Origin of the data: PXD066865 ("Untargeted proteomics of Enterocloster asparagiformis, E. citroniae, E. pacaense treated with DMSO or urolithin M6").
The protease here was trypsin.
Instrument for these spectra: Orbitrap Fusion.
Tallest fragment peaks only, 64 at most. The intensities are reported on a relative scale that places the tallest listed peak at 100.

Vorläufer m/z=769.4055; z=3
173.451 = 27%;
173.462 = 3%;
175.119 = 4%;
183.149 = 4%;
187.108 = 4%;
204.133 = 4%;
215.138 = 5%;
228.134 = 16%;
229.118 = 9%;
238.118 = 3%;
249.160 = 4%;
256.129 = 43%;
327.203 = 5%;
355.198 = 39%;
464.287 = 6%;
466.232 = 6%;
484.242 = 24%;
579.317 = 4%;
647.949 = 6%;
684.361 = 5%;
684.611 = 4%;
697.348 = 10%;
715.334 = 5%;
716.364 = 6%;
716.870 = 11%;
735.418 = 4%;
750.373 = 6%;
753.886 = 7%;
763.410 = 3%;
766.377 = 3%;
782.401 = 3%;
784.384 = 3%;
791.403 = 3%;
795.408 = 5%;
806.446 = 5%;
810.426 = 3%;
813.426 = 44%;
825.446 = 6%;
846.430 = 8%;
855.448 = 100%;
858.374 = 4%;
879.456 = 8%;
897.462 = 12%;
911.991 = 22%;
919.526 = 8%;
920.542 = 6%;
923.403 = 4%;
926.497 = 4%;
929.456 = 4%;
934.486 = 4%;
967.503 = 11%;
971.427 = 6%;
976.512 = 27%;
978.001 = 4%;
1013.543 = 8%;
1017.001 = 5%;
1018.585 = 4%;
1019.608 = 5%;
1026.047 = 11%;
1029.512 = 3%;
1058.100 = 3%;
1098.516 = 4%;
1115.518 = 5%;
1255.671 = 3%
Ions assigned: 204.133 = y(2) +GK, 464.287 = y(4) +FI, 579.317 = y(5) +D, 813.426 = y(7) +PH, 1013.543 = y(9) +SI, 1255.671 = y(11) +NK, 750.373 = y(13)++ +DE, 855.448 = y(15)++ +PI, 911.991 = y(16)++ +I, 976.512 = y(17)++ +E, 1026.047 = y(18)++ +V, 684.361 = y(18)+++, 256.129 = b(2) +(+27.99)-NL, 355.198 = b(3) +V, 484.242 = b(4) +E, 187.108 = y(2)-NH3, 795.408 = y(7)-H2O, 967.503 = y(17)-H2O++, 238.118 = b(2)-H2O, 466.232 = b(4)-H2O, 228.134 = a(2), 327.203 = a(3), 763.410 = prec-H2O+++, 229.118 = internal VE, 697.348 = internal PIDENK
Peptide matches:
* (+27.99)-NLVEIPIDENKSIPHDFIGK: 0.85
* something unlisted: 0.15
Modifications: formylation on the N-terminus; Elemental formula: C104H164N26O33; Monoisotopic mass: 2305.1954 Da; Matched intensity: 66%; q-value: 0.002; Source protein: Small ribosomal subunit protein uS5 (rpsE, C0CVH0); Residues: 72-91; Organism: [Clostridium] asparagiforme; Neutral mass: 2305.195 Da; Stretches of unproven order: N1-L2, P6-I7, D8-E9, N10-K11, S12-I13, P14-H15, F17-I18, G19-K20